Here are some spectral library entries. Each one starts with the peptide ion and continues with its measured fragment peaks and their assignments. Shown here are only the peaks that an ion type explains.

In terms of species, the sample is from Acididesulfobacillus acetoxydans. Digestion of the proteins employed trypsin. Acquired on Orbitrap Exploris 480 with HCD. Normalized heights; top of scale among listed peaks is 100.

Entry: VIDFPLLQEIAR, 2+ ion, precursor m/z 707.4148
[102.055,3] [E immonium] | [120.082,14] [F immonium] | [175.120,5] [y1] | [185.166,44] [a2] |
[211.145,3] [int PL] | [213.161,18] [b2] | [246.157,3] [y2] | [328.189,36] [b3] |
[470.286,19] [y8^2] | [488.287,5] [y4] | [543.823,10] [y9^2] | [616.346,10] [y5] |
[729.430,12] [y6] | [842.508,10] [y7] | [939.567,100] [y8] | [1086.630,20] [y9] |
[1201.663,53] [y10]
Estimated confidence: firm